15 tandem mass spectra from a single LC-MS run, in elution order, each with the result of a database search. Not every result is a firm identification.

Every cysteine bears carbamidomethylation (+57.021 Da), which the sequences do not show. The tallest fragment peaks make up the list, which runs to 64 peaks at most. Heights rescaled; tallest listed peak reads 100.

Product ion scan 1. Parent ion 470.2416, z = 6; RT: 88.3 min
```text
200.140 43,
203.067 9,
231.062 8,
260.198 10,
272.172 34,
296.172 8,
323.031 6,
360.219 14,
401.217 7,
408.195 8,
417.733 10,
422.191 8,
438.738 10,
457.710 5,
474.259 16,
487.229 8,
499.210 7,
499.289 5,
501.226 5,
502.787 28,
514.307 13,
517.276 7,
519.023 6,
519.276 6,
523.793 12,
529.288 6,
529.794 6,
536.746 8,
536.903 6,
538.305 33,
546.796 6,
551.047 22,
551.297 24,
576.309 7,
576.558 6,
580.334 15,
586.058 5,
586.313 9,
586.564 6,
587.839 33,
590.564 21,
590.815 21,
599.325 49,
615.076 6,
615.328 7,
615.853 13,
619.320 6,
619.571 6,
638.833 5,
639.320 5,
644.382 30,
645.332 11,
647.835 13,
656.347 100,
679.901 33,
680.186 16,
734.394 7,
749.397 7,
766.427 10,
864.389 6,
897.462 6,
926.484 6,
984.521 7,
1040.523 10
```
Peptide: NIDDGTSDRPYSHALVAGIDRYPRK
Chance of being right: 90%
Modifications: none | Molecular formula: C121H190N38O40 | Cleavages seen: 9 of 24 | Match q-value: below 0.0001 | Stretches of unproven order: N1-T6, S7-S12, G18-I19, R21-K25
Ions assigned:
200.140  a2
360.219  y5²⁺
417.733  y6²⁺
499.289  y13³⁺
502.787  y8²⁺
529.794  y9-NH3²⁺
538.305  y9²⁺
587.839  y10²⁺
644.382  y11²⁺
679.901  y12²⁺
734.394  y19³⁺
Probable second peptide in the scan: VNGRPLEMIEPR (3+), giving y2 272.172, y3 401.217, b7 766.427, b8 897.462, y8 984.521

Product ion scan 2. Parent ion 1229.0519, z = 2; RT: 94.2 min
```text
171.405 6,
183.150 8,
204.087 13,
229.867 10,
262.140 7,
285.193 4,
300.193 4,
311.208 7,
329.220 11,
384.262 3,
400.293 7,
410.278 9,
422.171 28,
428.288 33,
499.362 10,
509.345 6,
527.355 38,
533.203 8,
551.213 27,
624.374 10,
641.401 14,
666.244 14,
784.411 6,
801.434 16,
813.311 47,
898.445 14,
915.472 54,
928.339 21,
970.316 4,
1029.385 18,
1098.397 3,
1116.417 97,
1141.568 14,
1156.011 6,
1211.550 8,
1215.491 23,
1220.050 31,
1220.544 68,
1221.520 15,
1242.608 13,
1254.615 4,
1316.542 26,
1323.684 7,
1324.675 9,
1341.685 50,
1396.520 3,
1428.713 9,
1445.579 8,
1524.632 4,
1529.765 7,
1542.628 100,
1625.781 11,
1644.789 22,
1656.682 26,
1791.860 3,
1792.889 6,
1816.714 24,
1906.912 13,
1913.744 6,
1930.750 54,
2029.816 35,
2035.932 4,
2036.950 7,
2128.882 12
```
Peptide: KTVVVNCNPETVSTDFDECDK
Chance of being right: 99%
Modifications: only the fixed ones | Molecular formula: C101H161N27O40S2 | Cleavages seen: 18 of 20 | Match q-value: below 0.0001 | Stretches of unproven order: K1-V3
Ions assigned:
262.140  y2
300.193  int. TVV
311.208  b3-H2O
329.220  b3
400.293  a4
410.278  b4-H2O
422.171  y3
428.288  b4
499.362  a5
509.345  b5-H2O
527.355  b5
533.203  y4-H2O
551.213  y4
624.374  b6-NH3
641.401  b6
666.244  y5
784.411  b7-NH3
801.434  b7
813.311  y6
898.445  b8-NH3
915.472  b8
928.339  y7
1029.385  y8
1098.397  y9-H2O
1116.417  y9
1141.568  b10
1156.011  b20²⁺
1215.491  y10
1220.050  precursor-H2O²⁺
1220.544  precursor-NH3²⁺
1242.608  b11
1316.542  y11
1323.684  b12-H2O
1341.685  b12
1428.713  b13
1445.579  y12
1524.632  y13-H2O
1529.765  b14
1542.628  y13
1644.789  b15
1656.682  y14
1791.860  b16
1816.714  y15
1930.750  y16
2029.816  y17
2035.932  b18
2036.950  b18 isotope
2128.882  y18

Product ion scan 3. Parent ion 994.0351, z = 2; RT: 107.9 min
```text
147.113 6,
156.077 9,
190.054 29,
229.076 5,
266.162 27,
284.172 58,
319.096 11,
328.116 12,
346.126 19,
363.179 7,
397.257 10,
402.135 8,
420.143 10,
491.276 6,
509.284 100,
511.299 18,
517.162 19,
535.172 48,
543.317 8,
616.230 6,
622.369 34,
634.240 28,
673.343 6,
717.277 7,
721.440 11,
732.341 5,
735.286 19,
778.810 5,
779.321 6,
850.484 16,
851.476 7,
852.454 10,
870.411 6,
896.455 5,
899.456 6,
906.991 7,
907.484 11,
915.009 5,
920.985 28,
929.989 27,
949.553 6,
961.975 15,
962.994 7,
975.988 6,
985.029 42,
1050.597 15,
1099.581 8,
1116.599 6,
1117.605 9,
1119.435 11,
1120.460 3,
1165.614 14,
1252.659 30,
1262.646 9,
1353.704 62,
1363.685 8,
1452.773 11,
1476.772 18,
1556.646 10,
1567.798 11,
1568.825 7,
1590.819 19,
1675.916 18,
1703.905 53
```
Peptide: SAINEVVTREYTINIHK
Chance of being right: 99%
Modifications: none | Molecular formula: C87H143N25O28 | Cleavages seen: 8 of 16 | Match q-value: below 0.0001 | Stretches of unproven order: S1-A2, I3-E10
Ions assigned:
147.113  y1
266.162  y2-H2O
284.172  y2
397.257  y3
511.299  y4
673.343  b12-H2O²⁺
852.454  b15²⁺
915.009  y15²⁺
920.985  b16²⁺
985.029  precursor-H2O²⁺
1099.581  b10
1262.646  b11
1363.685  b12
1476.772  b13
1590.819  b14
1675.916  a15
1703.905  b15

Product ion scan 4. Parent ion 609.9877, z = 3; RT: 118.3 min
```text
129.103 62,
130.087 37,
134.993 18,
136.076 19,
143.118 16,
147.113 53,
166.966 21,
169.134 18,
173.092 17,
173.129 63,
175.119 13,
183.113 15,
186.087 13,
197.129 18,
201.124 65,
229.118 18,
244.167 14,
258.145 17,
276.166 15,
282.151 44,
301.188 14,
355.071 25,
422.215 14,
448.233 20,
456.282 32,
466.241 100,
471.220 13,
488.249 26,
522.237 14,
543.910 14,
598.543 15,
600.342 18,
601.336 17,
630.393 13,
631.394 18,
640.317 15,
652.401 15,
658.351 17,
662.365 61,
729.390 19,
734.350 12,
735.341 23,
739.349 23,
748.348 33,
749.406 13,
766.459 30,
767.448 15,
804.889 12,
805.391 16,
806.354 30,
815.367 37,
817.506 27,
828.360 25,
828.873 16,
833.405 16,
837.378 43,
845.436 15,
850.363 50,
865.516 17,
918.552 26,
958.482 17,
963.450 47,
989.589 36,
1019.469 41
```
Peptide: KEVVPVNVLDAQEEMK
Chance of being right: 99%
Modifications: none | Molecular formula: C79H134N20O27S | Cleavages seen: 7 of 15 | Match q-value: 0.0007 | Stretches of unproven order: K1-E2, P5-V6, N7-V8, A11-M15
Ions assigned:
129.103  y1-H2O
130.087  y1-NH3
147.113  y1
258.145  b2
456.282  b4
652.401  b6
735.341  y6
850.363  y7
865.516  b8
963.450  y8

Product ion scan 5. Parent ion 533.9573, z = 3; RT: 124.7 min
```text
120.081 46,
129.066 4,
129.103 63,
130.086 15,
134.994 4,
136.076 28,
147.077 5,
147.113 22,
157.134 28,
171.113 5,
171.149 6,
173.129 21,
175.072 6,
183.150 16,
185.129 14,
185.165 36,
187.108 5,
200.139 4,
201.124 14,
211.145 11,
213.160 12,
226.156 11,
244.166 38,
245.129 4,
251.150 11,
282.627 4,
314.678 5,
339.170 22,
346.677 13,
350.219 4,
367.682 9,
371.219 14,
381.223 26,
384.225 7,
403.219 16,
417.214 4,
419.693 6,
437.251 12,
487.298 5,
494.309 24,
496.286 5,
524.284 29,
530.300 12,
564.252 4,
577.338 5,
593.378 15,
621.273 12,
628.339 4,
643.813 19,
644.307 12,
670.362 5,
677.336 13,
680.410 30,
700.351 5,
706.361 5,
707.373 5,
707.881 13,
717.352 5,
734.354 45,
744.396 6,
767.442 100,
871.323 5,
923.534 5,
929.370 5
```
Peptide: LPFTAM[+15.9949]GVSSVIHPK
Chance of being right: 99%
Modifications: oxidation on M6 | Molecular formula: C73H118N18O20S | Cleavages seen: 11 of 14 | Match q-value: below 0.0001 | Stretches of unproven order: L1-P2, F3-A5
Ions assigned:
120.081  imm(F)
129.103  y1-H2O
130.086  y1-NH3
147.077  int. SS-CO
147.113  y1
175.072  int. SS
183.150  a2
185.165  int. VI-CO
187.108  int. VS
211.145  b2
213.160  int. VI
226.156  y2-H2O
244.166  y2
245.129  int. PF
251.150  int. IH
350.219  int. VIH
381.223  y3
384.225  y7²⁺
417.214  int. PFTA
437.251  int. SVIH
494.309  y4
530.300  b5
564.252  int. PFTAM[+15.9949]
593.378  y5
621.273  int. PFTAM[+15.9949]G
670.362  b7-CH4SO
677.336  b6
680.410  y6
706.361  a7
734.354  b7
767.442  y7
923.534  y9

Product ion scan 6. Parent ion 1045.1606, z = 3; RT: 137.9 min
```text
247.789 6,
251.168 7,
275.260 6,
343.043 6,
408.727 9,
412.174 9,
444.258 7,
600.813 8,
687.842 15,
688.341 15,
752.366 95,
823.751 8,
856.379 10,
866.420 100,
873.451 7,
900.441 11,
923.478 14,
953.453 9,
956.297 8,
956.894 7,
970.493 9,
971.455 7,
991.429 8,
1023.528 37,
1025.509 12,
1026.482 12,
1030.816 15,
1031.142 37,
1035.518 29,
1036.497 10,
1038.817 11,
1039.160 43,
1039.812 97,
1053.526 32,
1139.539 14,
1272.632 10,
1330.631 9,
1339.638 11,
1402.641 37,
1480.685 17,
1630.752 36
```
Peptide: ANNRAAEEAFVNDIDESSPGTEWERVAR
Chance of being right: 90%
Modifications: none | Molecular formula: C131H201N41O49 | Cleavages seen: 8 of 27 | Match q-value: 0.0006 | Stretches of unproven order: A1-R4, A5-E8, A9-D13, I14-D15, P19-E22, W23-E24, R25-R28
Ions assigned:
251.168  y4²⁺
408.727  y6²⁺
600.813  y10²⁺
687.842  y12²⁺
688.341  y12²⁺ isotope
752.366  y13²⁺
866.420  y15²⁺
1039.160  precursor-H2O³⁺
1139.539  y20²⁺
1330.631  y24-H2O²⁺
1339.638  y24²⁺
1402.641  b13
1630.752  b15

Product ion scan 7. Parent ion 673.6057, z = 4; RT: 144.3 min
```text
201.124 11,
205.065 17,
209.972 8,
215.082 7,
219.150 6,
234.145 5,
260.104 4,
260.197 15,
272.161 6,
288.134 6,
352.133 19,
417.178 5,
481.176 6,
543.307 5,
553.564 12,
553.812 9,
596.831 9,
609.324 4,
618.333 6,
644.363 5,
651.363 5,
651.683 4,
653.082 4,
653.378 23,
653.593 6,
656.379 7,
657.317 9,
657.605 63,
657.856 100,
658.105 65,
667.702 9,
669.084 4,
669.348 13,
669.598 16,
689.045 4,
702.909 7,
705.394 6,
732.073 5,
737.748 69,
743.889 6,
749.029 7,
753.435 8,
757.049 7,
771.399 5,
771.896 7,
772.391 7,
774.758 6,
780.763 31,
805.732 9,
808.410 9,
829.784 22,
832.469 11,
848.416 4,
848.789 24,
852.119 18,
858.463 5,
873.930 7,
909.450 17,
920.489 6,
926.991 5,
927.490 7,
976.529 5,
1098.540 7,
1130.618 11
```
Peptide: M[+15.9949]GFEPLAYRGLETGSREVVSHVIK
Chance of being right: 90%
Modifications: oxidation on M1 | Molecular formula: C119H191N33O36S | Cleavages seen: 9 of 23 | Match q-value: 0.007 | Stretches of unproven order: A7-E12, T13-S20, H21-V22, I23-K24
Ions assigned:
205.065  b2
260.197  y2
288.134  b3-CH4SO
352.133  b3
417.178  b4-CH4SO
481.176  b4
656.379  y12²⁺
657.605  precursor-CH4SO⁴⁺
657.856  precursor-CH4SO⁴⁺ isotope
658.105  precursor-CH4SO⁴⁺ 2nd isotope
667.702  y18³⁺
669.348  precursor-NH3⁴⁺
669.598  precursor-NH3⁴⁺ isotope
705.394  y19³⁺
737.748  y20³⁺
780.763  y21³⁺
829.784  y22³⁺
848.789  y23³⁺
1098.540  b20²⁺

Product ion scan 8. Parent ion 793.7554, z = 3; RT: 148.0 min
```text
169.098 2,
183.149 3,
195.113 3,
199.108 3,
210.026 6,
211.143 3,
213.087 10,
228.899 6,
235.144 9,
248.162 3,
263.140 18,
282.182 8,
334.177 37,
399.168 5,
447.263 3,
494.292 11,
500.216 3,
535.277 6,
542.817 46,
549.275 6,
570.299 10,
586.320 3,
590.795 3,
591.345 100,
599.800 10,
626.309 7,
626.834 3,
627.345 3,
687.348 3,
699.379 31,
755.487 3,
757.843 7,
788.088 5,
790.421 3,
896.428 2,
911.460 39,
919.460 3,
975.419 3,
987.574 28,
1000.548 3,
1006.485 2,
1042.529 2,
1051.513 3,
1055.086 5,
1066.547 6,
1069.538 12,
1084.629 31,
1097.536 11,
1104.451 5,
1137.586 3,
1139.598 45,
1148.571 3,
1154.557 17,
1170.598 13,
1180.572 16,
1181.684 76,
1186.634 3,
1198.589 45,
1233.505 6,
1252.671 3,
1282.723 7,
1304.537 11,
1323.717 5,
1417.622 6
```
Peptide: VREVSQPDWTPPPEVTLSLTK
Chance of being right: 90%
Modifications: none | Molecular formula: C107H171N27O34 | Cleavages seen: 7 of 20 | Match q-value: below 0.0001 | Stretches of unproven order: V1-Q6, P7-D8, P13-L19, T20-K21
Ions assigned:
195.113  int. PP
199.108  int. TP
213.087  int. PD
248.162  y2
399.168  int. PDW
494.292  y9²⁺
500.216  int. PDWT
542.817  y10²⁺
549.275  b9²⁺
590.795  b10-H2O²⁺
591.345  y11²⁺
599.800  b10²⁺
699.379  b6
788.088  precursor-NH3³⁺
911.460  b8
987.574  y9
1066.547  b19²⁺
1084.629  y10
1097.536  b9
1170.598  a10
1180.572  b10-H2O
1181.684  y11
1198.589  b10
1282.723  y12

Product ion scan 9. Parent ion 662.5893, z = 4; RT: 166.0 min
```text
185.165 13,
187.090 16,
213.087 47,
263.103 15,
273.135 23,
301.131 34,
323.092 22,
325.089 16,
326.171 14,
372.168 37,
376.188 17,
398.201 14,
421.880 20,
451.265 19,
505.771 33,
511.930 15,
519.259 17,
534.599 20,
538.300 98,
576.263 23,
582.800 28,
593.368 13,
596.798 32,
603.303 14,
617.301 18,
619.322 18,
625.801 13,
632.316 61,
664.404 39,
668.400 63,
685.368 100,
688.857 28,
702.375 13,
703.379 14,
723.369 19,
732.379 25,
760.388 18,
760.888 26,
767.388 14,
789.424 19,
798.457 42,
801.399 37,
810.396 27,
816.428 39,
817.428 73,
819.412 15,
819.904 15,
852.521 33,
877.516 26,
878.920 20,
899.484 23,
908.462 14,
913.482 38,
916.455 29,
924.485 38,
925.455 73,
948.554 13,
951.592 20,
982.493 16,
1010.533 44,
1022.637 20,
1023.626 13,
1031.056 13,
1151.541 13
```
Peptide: ERSLLHGDFHALSSSPDLFSYIR
Chance of being right: 99%
Modifications: none | Molecular formula: C119H179N33O36 | Cleavages seen: 11 of 22 | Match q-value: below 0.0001 | Stretches of unproven order: E1-D8, F9-H10, Y21-R23
Ions assigned:
213.087  int. PD
263.103  int. DF
326.171  int. PDL
376.188  int. DLF
398.201  b10³⁺
421.880  b11³⁺
451.265  y3
505.771  y8²⁺
519.259  b9-H2O²⁺
538.300  y4
596.798  b10²⁺
617.301  b17³⁺
632.316  b11²⁺
685.368  y5
688.857  b12²⁺
723.369  b13-H2O²⁺
732.379  b13²⁺
798.457  y6
810.396  b15-H2O²⁺
819.412  b15²⁺
908.462  b8
913.482  y7
925.455  b17²⁺
1010.533  y8

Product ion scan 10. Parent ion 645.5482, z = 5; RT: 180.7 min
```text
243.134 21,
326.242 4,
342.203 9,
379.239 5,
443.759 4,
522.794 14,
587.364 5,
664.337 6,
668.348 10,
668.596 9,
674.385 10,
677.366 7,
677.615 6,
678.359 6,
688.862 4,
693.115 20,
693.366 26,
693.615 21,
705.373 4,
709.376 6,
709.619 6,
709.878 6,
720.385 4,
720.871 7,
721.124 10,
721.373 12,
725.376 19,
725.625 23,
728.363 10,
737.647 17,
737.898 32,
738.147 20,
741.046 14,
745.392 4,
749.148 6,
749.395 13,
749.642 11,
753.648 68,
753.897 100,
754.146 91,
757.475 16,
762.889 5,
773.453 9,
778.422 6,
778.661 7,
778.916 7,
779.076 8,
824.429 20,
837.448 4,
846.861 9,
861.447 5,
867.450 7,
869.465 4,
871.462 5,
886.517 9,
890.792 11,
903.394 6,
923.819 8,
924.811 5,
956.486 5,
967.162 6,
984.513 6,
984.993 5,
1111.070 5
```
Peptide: LVLEVAQHLGESTVRTIAM[+15.9949]DGTEGLVRGQK
Chance of being right: 90%
Modifications: oxidation on M19 | Molecular formula: C137H235N41O46S | Cleavages seen: 9 of 29 | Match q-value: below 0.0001 | Stretches of unproven order: L1-L3, A6-Q7, H8-L9, G10-D20, G21-T22, G24-L25, V26-K30
Ions assigned:
326.242  b3
379.239  y7²⁺
443.759  y8²⁺
522.794  y10²⁺
587.364  y5
741.046  y21³⁺
757.475  y7
824.429  y23³⁺
886.517  y8
890.792  y25³⁺
923.819  y26³⁺
1111.070  y21²⁺

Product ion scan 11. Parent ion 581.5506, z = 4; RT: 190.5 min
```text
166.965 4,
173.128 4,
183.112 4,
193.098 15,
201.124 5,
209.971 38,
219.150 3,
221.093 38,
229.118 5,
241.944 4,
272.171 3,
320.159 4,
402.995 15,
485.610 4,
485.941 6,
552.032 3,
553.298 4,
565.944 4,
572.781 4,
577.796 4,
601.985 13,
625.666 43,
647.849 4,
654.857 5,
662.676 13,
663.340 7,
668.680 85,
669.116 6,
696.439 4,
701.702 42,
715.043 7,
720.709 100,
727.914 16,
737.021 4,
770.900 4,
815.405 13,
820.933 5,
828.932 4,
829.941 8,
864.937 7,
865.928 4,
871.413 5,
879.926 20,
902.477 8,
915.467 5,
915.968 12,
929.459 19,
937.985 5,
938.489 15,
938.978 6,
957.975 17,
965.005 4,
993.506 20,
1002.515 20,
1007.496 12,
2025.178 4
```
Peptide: YGVEAFSDSLRREISYFGVK
Chance of being right: 45%
Not ruled out: YGVEAFSDSLRRELSYFGVK, probability 45%
Leucine and isoleucine cannot be told apart here.
Ions assigned, taking the likeliest candidate:
173.128  int. SL-CO
183.112  int. SL-H2O
193.098  a2
201.124  int. SL
221.093  b2
229.118  int. VE
320.159  b3
485.610  y12³⁺
485.941  y12³⁺ isotope
601.985  y15³⁺
625.666  y16³⁺
668.680  y17³⁺
701.702  y18³⁺
720.709  y19³⁺
727.914  y12²⁺
902.477  y15²⁺
937.985  y16²⁺
993.506  y17-H2O²⁺
1002.515  y17²⁺

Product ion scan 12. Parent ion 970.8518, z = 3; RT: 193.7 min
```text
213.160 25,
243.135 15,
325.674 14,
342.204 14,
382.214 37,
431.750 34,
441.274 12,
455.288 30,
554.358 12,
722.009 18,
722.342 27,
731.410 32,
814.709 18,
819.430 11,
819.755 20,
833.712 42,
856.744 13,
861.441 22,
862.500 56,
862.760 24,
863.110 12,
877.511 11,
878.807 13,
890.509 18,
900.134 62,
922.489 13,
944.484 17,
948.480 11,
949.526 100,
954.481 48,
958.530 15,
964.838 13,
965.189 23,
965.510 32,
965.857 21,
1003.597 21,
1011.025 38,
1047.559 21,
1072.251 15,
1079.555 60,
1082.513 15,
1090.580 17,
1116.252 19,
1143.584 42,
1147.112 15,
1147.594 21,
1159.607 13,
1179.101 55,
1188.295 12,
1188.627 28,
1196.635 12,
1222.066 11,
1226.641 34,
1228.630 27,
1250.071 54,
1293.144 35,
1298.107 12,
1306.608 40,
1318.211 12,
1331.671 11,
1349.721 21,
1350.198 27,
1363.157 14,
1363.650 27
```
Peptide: LVLEVAQHLGESTVRTIAM[+15.9949]DGTEGLVR
Chance of being right: 90%
Modifications: oxidation on M19 | Molecular formula: C124H212N36O42S | Cleavages seen: 10 of 26 | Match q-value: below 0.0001 | Stretches of unproven order: L1-V2, G10-E11, S12-D20, G21-R27
Ions assigned:
213.160  b2
342.204  int. VLE
441.274  int. VLEV
455.288  b4
554.358  b5
731.410  y7
861.441  y16²⁺
890.509  b8
900.134  y25³⁺
922.489  y18-CH4SO²⁺
949.526  precursor-CH4SO³⁺
954.481  y18²⁺
964.838  precursor-H2O³⁺
965.189  precursor-NH3³⁺
1003.597  b9
1011.025  y19²⁺
1047.559  y20-CH4SO²⁺
1079.555  y20²⁺
1090.580  b20²⁺
1143.584  y21²⁺
1179.101  y22²⁺
1196.635  y23-CH4SO²⁺
1228.630  y23²⁺
1293.144  y24²⁺

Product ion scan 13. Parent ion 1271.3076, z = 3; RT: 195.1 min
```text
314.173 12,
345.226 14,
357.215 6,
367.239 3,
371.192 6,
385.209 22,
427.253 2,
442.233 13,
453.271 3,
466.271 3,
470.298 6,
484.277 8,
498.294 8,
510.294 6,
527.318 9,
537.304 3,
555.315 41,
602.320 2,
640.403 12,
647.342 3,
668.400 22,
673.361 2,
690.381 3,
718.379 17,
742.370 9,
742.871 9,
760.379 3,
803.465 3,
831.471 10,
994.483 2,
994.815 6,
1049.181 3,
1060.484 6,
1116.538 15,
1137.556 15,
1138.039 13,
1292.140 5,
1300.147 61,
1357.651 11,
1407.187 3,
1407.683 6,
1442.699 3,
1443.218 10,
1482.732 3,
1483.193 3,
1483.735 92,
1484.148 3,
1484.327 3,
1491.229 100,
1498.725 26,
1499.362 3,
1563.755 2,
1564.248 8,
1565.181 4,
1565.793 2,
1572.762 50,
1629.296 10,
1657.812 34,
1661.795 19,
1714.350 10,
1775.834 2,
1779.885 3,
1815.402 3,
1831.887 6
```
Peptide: AIAELGIYPAVDPLDSTSRIMDPNIVGNEHYDVAR
Chance of being right: 90%
Modifications: none | Molecular formula: C167H263N45O55S | Cleavages seen: 14 of 34 | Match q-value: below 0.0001 | Stretches of unproven order: A1-E4, P13-D15, S16-D22, P23-V26, G27-E29, H30-D32, V33-R35
Ions assigned:
314.173  int. IAE
345.226  y3
357.215  a4
371.192  int. AELG
385.209  b4
427.253  int. IAEL
470.298  a5
498.294  b5
527.318  a6
537.304  b6-H2O
555.315  b6
640.403  a7
668.400  b7
742.370  y13²⁺
742.871  y13²⁺ isotope
760.379  y6
803.465  a8
831.471  b8
1060.484  y9
1137.556  y20²⁺
1300.147  y23²⁺
1357.651  y24²⁺
1407.187  y25²⁺
1407.683  y25²⁺ isotope
1442.699  y26²⁺
1483.735  y13
1491.229  y27²⁺
1563.755  y28-H2O²⁺
1564.248  y28-NH3²⁺
1572.762  y28²⁺
1629.296  y29²⁺
1657.812  y30²⁺
1714.350  y31²⁺

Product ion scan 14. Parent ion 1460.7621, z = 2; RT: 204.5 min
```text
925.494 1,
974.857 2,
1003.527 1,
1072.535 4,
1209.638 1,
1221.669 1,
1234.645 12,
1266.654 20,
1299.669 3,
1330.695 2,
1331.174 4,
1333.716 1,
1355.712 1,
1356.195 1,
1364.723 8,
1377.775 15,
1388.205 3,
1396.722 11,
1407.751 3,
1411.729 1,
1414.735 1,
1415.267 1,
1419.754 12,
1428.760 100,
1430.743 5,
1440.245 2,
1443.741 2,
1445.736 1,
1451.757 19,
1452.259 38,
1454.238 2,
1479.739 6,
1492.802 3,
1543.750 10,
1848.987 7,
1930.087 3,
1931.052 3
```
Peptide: IM[+15.9949]GTSPLQIDRAEDRSIFSAVLDELK
Chance of being right: 90%
Modifications: oxidation on M2 | Molecular formula: C126H210N34O43S | Cleavages seen: 8 of 25 | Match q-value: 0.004 | Stretches of unproven order: I1-M2, G3-D10, R11-A12, S16-D23, L25-K26
Ions assigned:
1003.527  y9-H2O
1072.535  b10
1221.669  y11
1266.654  b23²⁺
1299.669  b12
1330.695  y24²⁺
1331.174  b24²⁺
1364.723  b13-CH4SO
1377.775  y12
1428.760  precursor-CH4SO²⁺
1451.757  precursor-H2O²⁺
1452.259  precursor-NH3²⁺
1479.739  b14-CH4SO
1492.802  y13
1543.750  b14
1848.987  y16

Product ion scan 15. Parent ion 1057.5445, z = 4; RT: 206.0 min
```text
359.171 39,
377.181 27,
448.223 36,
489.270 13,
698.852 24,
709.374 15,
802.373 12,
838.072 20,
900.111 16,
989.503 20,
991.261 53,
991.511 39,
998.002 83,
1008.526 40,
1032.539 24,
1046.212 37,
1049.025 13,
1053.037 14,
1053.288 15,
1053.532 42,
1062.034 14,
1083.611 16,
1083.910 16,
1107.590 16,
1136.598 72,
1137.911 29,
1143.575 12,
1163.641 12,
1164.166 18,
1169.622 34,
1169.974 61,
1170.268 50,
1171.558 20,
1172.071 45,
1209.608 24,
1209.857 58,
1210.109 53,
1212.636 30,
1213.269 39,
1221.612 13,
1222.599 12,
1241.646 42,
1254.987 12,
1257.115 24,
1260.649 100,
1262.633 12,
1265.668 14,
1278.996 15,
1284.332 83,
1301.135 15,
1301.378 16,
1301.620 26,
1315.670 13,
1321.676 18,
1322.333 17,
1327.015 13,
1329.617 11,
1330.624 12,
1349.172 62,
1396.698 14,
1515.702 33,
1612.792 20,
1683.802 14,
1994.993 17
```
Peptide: FTQAGSEVSALLGRIPSAVGYQPTLATDMGTMQERITTTK
Chance of being right: 99%
Modifications: none | Molecular formula: C182H300N50O61S2 | Cleavages seen: 24 of 39 | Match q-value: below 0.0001 | Stretches of unproven order: F1-T2, S9-A10, P16-S17, P23-L25, T27-D28, G30-T31, M32-K40
Ions assigned:
359.171  b3-H2O
377.181  b3
448.223  b4
698.852  y12²⁺
709.374  b14²⁺
802.373  b8-H2O
989.503  y27³⁺
998.002  y18²⁺
1008.526  y28³⁺
1046.212  y29³⁺
1053.288  precursor-NH3⁴⁺
1053.532  y19-NH3²⁺
1062.034  y19²⁺
1083.910  y30³⁺
1107.590  y9
1136.598  y32³⁺
1143.575  y20²⁺
1169.622  y33³⁺
1172.071  y21²⁺
1212.636  y34³⁺
1221.612  y22²⁺
1241.646  y35³⁺
1257.115  y23²⁺
1260.649  y36³⁺
1265.668  y11
1284.332  y37³⁺
1327.015  y38³⁺
1349.172  y25²⁺
1396.698  y12
1612.792  y14
1683.802  y15
1994.993  y18

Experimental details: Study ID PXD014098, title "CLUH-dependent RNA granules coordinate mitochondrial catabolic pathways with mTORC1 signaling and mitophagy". Species sampled: Mus musculus. Recorded for this sample: material: primary hepatocytes; genotype: liver-specific Cluh knockout. The proteins were cleaved with trypsin. The spectra come from Q Exactive, and fragmentation was by HCD.